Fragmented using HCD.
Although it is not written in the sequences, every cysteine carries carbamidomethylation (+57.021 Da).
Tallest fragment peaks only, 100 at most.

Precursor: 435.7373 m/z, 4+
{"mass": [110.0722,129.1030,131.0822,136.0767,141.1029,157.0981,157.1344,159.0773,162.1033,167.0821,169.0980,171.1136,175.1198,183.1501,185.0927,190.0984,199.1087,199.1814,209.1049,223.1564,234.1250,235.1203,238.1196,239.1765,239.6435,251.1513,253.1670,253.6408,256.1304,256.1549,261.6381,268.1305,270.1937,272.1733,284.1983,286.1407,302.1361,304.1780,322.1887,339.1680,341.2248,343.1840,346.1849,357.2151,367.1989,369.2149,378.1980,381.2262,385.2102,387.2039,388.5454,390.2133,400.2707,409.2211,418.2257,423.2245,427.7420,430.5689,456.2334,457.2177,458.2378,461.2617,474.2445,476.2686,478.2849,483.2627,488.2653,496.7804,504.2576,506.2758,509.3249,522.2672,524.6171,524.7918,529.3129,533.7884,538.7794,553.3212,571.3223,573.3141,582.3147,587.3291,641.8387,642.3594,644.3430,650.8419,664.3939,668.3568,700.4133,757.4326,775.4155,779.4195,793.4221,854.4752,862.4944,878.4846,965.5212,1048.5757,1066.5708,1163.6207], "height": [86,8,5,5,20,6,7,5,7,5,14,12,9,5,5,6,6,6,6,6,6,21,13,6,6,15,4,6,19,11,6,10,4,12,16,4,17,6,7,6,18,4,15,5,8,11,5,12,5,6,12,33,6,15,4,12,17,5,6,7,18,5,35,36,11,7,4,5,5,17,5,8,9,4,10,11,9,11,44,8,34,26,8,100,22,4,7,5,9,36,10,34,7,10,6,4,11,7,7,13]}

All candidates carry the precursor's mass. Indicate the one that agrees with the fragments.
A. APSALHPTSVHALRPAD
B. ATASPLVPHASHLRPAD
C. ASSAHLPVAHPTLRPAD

Chosen: A (APSALHPTSVHALRPAD). Matched b and y fragment ions: 19 for A, 4 for B and 7 for C.

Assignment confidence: firm, 99%
Ion assignments:
110.07 → immonium H
131.08 → internal SA-CO
141.10 → a(2)
157.10 → internal PS-CO
159.08 → internal SA
167.08 → internal PS-H2O
169.10 → b(2)
171.11 → internal PT-CO
185.09 → internal PS
199.11 → internal PT
209.10 → internal HA
223.16 → internal LH-CO
235.12 → internal HP
238.12 → b(3)-H2O
251.15 → internal LH
256.13 → b(3)
268.13 → internal PTS-H2O
270.19 → internal LR
286.14 → internal PTS
302.14 → y(3)
322.19 → internal ALH
369.21 → internal PSAL
385.21 → internal PTSV
388.55 → y(11)³⁺
390.21 → y(7)²⁺
409.22 → internal SALH
458.24 → y(4)
483.26 → y(9)²⁺
506.28 → internal PSALH
522.27 → internal PTSVH
524.62 → y(15)³⁺
533.79 → y(10)²⁺
571.32 → y(5)
573.31 → y(11)-H2O²⁺
582.31 → y(11)²⁺
642.36 → y(6)
650.84 → y(12)²⁺
775.42 → b(8)
779.42 → y(7)
878.48 → y(8)
965.52 → y(9)
1066.57 → y(10)
1163.62 → y(11)